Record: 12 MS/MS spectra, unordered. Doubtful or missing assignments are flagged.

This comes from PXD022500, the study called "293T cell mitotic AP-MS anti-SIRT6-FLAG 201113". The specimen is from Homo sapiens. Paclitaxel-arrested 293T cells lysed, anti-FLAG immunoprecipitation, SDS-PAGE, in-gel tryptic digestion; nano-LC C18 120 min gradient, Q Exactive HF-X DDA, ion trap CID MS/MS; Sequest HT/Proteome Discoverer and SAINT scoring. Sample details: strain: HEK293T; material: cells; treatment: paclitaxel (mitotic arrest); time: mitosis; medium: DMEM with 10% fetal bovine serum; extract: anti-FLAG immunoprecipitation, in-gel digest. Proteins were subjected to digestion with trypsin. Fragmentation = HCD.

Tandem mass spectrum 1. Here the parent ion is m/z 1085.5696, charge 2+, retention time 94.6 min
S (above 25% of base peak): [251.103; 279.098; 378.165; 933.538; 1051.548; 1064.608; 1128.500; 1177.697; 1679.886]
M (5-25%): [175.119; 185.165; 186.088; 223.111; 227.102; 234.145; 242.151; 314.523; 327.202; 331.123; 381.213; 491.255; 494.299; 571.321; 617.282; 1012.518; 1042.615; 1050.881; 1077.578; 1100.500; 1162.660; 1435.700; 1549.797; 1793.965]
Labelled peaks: 279.098 [b2]; 251.103 [a2]; 1128.500 [b9]; 378.165 [b3]; 1679.886 [y14]; 494.299 [y4]; 234.145 [y2]; 1042.615 [y9]; 381.213 [y3]; 1435.700 [b12]; 1100.500 [a9]; 242.151 [int. LQ]; 491.255 [b4]
Interpretation: DYVLDC[Carbamidomethyl]NILPPLLQLFSK and a sodium ion in place of a proton (+21.982 Da), position not fixed by the fragments
Assignment confidence: 40%

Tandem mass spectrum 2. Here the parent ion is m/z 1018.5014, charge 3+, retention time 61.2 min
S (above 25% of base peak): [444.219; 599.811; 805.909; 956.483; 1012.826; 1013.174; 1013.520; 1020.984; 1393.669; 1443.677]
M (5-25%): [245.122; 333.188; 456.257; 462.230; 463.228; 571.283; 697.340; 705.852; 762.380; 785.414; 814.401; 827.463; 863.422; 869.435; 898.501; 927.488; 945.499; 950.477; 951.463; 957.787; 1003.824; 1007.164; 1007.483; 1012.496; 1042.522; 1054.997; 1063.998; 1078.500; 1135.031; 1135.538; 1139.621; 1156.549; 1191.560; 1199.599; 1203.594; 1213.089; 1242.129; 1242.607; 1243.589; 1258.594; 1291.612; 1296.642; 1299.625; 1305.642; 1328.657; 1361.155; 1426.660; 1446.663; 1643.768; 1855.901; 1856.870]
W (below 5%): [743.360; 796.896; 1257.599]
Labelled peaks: 1013.520 [b9]; 805.909 [y15^2]; 1020.984 [y18^2]; 1443.677 [b12]; 599.811 [y11^2]; 1012.826 [precursor-NH3^3]; 444.219 [y4-H2O]; 1393.669 [y13-NH3]; 462.230 [y4]; 863.422 [y16^2]; 1296.642 [b23^2]; 927.488 [y9]; 1078.500 [y19^2]; 1135.538 [y20^2 M+1]; 1012.496 [precursor-H2O^3]; 1299.625 [y23^2]; 571.283 [b5]; 705.852 [y13^2]; 1063.998 [b18^2]; 898.501 [b8]; 1242.129 [y22^2]; 1135.031 [y20^2]; 333.188 [y3]; 1328.657 [b11]; 1054.997 [b18-H2O^2]; 1199.599 [b10]; 1855.901 [b16]; 1361.155 [b24^2]; 785.414 [b7]; 456.257 [b4]; 1203.594 [b21-H2O^2]; 1042.522 [y10]; 814.401 [y8]; 697.340 [y13-NH3^2]; 1191.560 [y21^2]; 1426.660 [b12-NH3]; 762.380 [y14^2]; 245.122 [y2-NH3]; 1643.768 [b14]; 796.896 [y15-H2O^2]; 743.360 [y7]
Interpretation: GELRDTILDWEDSLPDRDLALAD[Dehydrated]EASR
Assignment confidence: 75%
Could also be: GELRDTILDWEDSLPDRD[Dehydrated]LALADEASR (5%)
The site of the modification is ambiguous.

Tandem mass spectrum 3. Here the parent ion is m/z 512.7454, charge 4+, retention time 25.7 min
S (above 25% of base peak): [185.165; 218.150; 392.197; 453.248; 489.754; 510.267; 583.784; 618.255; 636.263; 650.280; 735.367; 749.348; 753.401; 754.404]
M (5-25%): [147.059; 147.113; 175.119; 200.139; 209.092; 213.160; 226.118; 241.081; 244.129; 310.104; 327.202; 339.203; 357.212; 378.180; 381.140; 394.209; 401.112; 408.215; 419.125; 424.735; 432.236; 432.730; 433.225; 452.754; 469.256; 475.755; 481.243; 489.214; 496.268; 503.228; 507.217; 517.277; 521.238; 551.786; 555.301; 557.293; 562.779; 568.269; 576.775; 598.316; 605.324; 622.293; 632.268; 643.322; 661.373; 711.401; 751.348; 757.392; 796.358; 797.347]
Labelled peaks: no ion series assigned
Interpretation: no confident match

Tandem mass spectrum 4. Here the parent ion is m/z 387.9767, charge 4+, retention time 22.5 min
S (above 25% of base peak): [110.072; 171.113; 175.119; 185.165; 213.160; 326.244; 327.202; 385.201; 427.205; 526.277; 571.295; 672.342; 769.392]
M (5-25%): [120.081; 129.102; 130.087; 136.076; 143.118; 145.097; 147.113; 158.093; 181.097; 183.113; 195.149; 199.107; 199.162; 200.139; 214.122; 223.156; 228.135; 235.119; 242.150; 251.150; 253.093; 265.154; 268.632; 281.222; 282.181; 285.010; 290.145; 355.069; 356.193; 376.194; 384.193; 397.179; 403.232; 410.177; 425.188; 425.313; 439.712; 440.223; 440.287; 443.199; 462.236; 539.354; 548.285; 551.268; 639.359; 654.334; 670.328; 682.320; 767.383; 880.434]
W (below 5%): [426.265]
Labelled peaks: 185.165 [a2]; 213.160 [b2]; 175.119 [y1]; 769.392 [y6]; 326.244 [b3]; 327.202 [int. IVN]; 110.072 [imm(H)]; 672.342 [y5]; 385.201 [y6^2]; 171.113 [int. PT-CO]; 571.295 [y4]; 290.145 [y2]; 200.139 [int. NL-CO]; 228.135 [int. NL]; 440.287 [int. IVNL]; 539.354 [b5]; 199.107 [int. PT]; 440.223 [y7-H2O^2]; 425.313 [b4]; 425.188 [y3-H2O]; 195.149 [b2-H2O]; 443.199 [y3]; 880.434 [y7-NH3]; 376.194 [y6-H2O^2]; 242.150 [int. LQ]; 158.093 [y1-NH3]; 356.193 [int. NLQ]; 654.334 [y5-H2O]; 181.097 [int. PT-H2O]
Interpretation: LVIVNLQPTKH[Oxidation]DR
Assignment confidence: 65%

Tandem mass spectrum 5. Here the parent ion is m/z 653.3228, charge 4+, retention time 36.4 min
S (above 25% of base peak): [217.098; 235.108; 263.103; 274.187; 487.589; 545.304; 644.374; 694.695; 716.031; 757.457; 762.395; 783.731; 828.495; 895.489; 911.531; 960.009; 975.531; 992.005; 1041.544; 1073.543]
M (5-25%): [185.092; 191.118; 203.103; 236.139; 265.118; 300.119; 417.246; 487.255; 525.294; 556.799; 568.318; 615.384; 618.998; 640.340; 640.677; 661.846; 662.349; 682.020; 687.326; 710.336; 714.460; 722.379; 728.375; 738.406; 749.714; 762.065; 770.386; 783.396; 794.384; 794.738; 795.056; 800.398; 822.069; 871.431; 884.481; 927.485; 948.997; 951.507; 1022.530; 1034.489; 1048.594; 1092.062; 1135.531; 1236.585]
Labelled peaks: no ion series assigned
Interpretation: no confident match

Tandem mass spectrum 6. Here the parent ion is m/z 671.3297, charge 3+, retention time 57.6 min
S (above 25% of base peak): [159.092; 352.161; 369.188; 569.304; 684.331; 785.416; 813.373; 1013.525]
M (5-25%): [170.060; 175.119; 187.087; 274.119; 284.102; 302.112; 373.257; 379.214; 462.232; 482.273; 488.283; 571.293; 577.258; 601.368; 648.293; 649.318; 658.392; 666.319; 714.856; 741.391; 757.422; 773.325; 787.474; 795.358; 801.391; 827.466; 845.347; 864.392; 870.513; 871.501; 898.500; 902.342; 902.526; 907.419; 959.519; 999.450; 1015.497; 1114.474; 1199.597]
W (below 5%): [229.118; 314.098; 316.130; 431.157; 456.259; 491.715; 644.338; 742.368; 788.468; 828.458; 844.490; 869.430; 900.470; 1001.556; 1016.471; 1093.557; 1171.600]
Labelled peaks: 1013.525 [b9]; 684.331 [y6]; 369.188 [y3]; 569.304 [y5]; 159.092 [imm(W)]; 813.373 [y7]; 352.161 [y3-NH3]; 785.416 [b7]; 898.500 [b8]; 757.422 [a7]; 482.273 [y4]; 1199.597 [b10]; 1114.474 [y9]; 795.358 [y7-H2O]; 274.119 [int. DW-CO]; 999.450 [y8]; 302.112 [int. DW]; 175.119 [y1]; 666.319 [y6-H2O]; 431.157 [int. DWE]; 229.118 [int. LD]; 456.259 [b4]; 491.715 [y8-NH3^2]; 316.130 [int. WE]
Interpretation: GELRDTILDWEDSLPD[Dehydrated]R
Assignment confidence: 90%

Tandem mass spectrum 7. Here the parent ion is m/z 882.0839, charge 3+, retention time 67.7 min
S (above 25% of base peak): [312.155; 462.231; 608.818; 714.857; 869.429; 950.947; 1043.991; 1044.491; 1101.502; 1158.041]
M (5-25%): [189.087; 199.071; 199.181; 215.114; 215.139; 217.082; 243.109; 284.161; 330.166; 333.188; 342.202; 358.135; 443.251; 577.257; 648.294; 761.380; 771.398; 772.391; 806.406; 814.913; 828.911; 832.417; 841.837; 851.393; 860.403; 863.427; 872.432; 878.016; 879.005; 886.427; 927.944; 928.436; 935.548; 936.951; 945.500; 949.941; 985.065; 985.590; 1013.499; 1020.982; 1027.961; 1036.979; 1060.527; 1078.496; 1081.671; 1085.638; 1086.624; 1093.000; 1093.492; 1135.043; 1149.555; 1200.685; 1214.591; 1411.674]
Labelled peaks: 1044.491 [y18^2 M+1]; 1101.502 [y19^2]; 1043.991 [y18^2]; 312.155 [b3-H2O]; 1158.041 [y20^2]; 462.231 [y4]; 950.947 [y17^2]; 714.857 [y13^2]; 608.818 [y11^2]; 886.427 [y16^2]; 828.911 [y15^2]; 330.166 [b3]; 217.082 [b2]; 761.380 [y7]; 945.500 [y9]; 648.294 [y6]; 832.417 [y8]; 333.188 [y3]; 577.257 [y5]; 1411.674 [y13-NH3]; 199.071 [b2-H2O]; 189.087 [a2]; 1214.591 [y21^2]; 342.202 [int. ILD]; 771.398 [y14^2]; 443.251 [b4]; 1060.527 [y10]; 215.139 [int. TI]
Interpretation: DTILDWEDS[Formyl]LPDRDLALADEASR
Assignment confidence: 85%

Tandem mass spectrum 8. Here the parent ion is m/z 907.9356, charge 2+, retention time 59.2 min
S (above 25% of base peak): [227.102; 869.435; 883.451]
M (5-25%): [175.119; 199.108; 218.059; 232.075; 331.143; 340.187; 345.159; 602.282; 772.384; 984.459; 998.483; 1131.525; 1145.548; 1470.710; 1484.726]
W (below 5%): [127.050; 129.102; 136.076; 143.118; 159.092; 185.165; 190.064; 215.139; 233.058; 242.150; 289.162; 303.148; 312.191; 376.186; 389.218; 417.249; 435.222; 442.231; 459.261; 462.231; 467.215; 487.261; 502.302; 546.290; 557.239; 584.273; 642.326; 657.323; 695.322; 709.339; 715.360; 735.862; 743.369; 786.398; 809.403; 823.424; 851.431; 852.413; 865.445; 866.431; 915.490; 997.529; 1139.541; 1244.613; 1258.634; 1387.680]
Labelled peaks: 869.435 [y7]; 340.187 [int. LPE]; 331.143 [b3]; 218.059 [b2]; 1484.726 [y12]; 175.119 [y1]; 1145.548 [y9]; 772.384 [y6]; 998.483 [y8]; 435.222 [y7^2]; 1258.634 [y10]; 546.290 [y4]; 303.148 [a3]; 852.413 [y7-NH3]; 417.249 [y3]; 657.323 [y5-H2O]; 695.322 [int. PPEELE]; 851.431 [y7-H2O]; 190.064 [a2]; 557.239 [b5]; 1387.680 [y11]
Interpretation: C[Carbamidomethyl]GLPEIFD[Methyl]PPEELER
Assignment confidence: 80%
Could also be: C[Carbamidomethyl]GLPEIFDPPE[Methyl]ELER (5%)
The site of the modification is ambiguous.

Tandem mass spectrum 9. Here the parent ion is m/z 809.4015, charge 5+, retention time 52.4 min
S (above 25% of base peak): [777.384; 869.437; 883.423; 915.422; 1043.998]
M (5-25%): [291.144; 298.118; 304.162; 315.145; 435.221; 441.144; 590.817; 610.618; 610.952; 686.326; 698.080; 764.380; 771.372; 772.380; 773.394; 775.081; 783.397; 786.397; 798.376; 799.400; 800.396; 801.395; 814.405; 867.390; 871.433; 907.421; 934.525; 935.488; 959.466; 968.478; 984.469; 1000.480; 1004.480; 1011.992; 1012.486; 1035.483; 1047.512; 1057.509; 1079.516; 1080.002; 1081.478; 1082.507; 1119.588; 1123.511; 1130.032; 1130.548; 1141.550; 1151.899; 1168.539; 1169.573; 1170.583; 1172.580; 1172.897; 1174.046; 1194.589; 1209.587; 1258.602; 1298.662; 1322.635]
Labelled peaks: no ion series assigned
Interpretation: unidentified

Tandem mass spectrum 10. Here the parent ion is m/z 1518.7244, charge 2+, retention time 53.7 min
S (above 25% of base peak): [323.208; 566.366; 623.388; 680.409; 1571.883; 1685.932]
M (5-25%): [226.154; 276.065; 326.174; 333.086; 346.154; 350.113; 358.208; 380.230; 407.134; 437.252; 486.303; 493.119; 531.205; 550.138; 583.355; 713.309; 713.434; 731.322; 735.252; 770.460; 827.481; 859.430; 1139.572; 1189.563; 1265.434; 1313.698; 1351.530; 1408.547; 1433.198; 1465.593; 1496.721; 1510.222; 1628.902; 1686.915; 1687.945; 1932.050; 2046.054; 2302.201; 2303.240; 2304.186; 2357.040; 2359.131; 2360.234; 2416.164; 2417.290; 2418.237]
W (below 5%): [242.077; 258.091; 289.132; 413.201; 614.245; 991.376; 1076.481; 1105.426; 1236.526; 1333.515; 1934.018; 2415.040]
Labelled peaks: 566.366 [y5]; 1571.883 [y14]; 323.208 [int. PPK]; 2302.201 [y20]; 735.252 [b5]; 493.119 [b4]; 713.434 [y6]; 333.086 [b3]; 276.065 [b2]; 531.205 [int. PC[Carbamidomethyl]IC[Carbamidomethyl]]; 226.154 [y2-H2O]; 1510.222 [precursor-NH3^2]; 731.322 [int. PC[Carbamidomethyl]IC[Carbamidomethyl]TV]; 1265.434 [b9]; 413.201 [int. PEVS]
Interpretation: DC[Carbamidomethyl]GC[Carbamidomethyl]K[Glutaryl]PC[Carbamidomethyl]IC[Carbamidomethyl]TVPEVSSVFIFPPKPK
Assignment confidence: 20%
Could also be: DC[Carbamidomethyl]GC[Carbamidomethyl]KPC[Carbamidomethyl]IC[Carbamidomethyl]TVPEVSSVFIFPPKPK[Glutaryl] (10%)
The site of the modification is ambiguous.

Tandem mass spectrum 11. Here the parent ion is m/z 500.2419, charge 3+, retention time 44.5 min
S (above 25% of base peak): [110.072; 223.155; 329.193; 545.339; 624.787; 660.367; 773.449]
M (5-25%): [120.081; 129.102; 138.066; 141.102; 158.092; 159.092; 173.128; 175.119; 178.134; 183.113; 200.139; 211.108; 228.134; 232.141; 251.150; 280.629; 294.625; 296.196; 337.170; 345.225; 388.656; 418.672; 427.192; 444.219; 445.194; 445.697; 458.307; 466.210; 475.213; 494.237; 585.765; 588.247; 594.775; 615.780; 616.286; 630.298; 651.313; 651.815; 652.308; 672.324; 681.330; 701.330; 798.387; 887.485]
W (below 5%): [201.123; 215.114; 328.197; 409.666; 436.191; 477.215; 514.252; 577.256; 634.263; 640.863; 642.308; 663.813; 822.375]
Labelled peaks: 110.072 [imm(H)]; 223.155 [a2]; 329.193 [y3]; 624.787 [y11^2]; 681.330 [y12^2]; 251.150 [b2]; 701.330 [b6]; 175.119 [y1]; 672.324 [y12-H2O^2]; 616.286 [y11-H2O^2 M+1]; 615.780 [y11-H2O^2]; 159.092 [imm(W)]; 427.192 [y4-NH3]; 294.625 [b5^2]; 585.765 [b10^2]; 798.387 [b7]; 494.237 [precursor-H2O^3]; 444.219 [y4]; 630.298 [y5]; 588.247 [b5]; 158.092 [y1-NH3]
Interpretation: HLGLEIPAWDGPR with a calcium ion in place of two protons (+37.947 Da); the site is not settled
Assignment confidence: 90%

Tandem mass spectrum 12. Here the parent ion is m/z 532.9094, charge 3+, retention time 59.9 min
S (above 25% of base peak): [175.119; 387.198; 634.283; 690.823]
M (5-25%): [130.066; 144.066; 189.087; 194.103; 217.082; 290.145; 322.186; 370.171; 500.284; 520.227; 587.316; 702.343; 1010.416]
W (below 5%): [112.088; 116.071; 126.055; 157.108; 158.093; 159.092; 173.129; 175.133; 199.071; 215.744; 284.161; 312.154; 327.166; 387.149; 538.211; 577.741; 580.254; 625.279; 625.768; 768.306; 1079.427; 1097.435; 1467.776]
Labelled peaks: 387.198 [y3]; 175.119 [y1]; 690.823 [y11^2]; 634.283 [y10^2]; 189.087 [a2]; 587.316 [y5]; 520.227 [y8^2]; 500.284 [y4]; 290.145 [y2]; 217.082 [b2]; 1010.416 [b8]; 370.171 [y3-NH3]; 702.343 [y6]; 194.103 [y3^2]; 312.154 [b3-H2O]; 1079.427 [b9-H2O]; 1097.435 [b9]; 625.768 [y10-NH3^2]; 577.741 [y9^2]; 199.071 [b2-H2O]; 159.092 [imm(W)]; 625.279 [y10-H2O^2]; 158.093 [y1-NH3]; 112.088 [imm(R-NH3)]; 157.108 [y1-H2O]
Interpretation: DTILDWEDSLPDR + a sodium ion in place of a proton (+21.982 Da) (site open)
Assignment confidence: 90%